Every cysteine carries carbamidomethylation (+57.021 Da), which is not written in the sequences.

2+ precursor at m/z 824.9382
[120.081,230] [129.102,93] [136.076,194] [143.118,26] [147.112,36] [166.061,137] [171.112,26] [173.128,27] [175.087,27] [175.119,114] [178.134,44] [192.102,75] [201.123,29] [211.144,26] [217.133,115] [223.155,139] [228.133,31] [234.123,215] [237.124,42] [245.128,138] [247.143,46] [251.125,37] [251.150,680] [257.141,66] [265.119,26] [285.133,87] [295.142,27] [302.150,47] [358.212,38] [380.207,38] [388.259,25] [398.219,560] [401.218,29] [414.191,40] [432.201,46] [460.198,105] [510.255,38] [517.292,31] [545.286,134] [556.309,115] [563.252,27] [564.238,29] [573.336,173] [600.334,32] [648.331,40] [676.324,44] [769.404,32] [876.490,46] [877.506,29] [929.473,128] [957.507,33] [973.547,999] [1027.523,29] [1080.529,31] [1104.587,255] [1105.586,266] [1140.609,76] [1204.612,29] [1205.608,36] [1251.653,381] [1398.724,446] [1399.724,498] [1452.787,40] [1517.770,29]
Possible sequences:
1. LHFFMPGFVPLTSR, probability 0.98
Molecular formula: C80H117N19O17S
Monoisotopic mass: 1647.8596 Da
Matched intensity: 73%
Observed mass: 1647.862 Da
Fragment assignments:
973.55 y9
251.15 b2
398.22 b3
1399.72 y12 M+1
1398.72 y12
1251.65 y11
1105.59 y10 M+1
1104.59 y10
120.08 immonium F
573.34 y5
223.16 a2
545.29 b4
556.31 y5-NH3
175.12 y1
285.13 internal HF
257.14 internal HF-CO
302.15 internal PGF
247.14 internal FV
432.20 internal HFF
876.49 y8
676.32 b5
648.33 a5
380.21 b3-H2O
517.29 a4
1517.77 y13-H2O
401.22 internal PGFV
295.14 internal FF
211.14 internal PL

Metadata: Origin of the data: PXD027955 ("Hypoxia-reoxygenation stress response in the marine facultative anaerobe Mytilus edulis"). organism=Mytilus edulis. Sample conditions: material: digestive gland mitochondria; extract: phosphoprotein enrichment; treatment: hypoxia-reoxygenation (10 min anoxia, 15 min reoxygenation). Digestion of the proteins employed trypsin. Source instrument: Q Exactive.